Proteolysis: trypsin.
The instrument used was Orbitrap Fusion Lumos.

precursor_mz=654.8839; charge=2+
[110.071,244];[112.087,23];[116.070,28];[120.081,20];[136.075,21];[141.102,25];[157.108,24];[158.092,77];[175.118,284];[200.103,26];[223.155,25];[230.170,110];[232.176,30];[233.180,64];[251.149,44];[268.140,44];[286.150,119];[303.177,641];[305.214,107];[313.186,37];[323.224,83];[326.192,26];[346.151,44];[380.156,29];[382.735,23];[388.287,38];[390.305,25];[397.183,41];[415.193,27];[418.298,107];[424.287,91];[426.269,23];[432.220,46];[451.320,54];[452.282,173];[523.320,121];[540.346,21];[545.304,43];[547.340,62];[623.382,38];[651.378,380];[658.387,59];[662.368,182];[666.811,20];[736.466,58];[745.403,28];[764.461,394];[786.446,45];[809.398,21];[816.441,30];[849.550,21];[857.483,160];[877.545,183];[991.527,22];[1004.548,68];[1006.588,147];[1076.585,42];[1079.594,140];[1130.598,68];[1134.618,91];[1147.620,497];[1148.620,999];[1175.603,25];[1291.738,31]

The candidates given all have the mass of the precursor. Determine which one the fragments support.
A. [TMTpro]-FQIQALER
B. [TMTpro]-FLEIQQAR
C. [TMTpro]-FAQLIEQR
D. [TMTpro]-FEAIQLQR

Candidate C, [TMTpro]-FAQLIEQR.

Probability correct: 99%
Interpreted peaks:
m/z 112.087: immonium R-NH3
m/z 120.081: immonium F
m/z 157.108: y_1-H2O
m/z 158.092: y_1-NH3
m/z 175.118: y_1
m/z 200.103: int. AQ
m/z 286.150: y_2-NH3
m/z 303.177: y_2
m/z 305.214: whole tag
m/z 313.186: int. AQL
m/z 415.193: y_3-NH3
m/z 424.287: a_1
m/z 426.269: int. AQLI
m/z 432.220: y_3
m/z 452.282: b_1
m/z 523.320: b_2
m/z 545.304: y_4
m/z 623.382: a_3
m/z 651.378: b_3
m/z 658.387: y_5
m/z 736.466: a_4
m/z 764.461: b_4
m/z 786.446: y_6
m/z 849.550: a_5
m/z 857.483: y_7
m/z 877.545: b_5
m/z 1006.588: b_6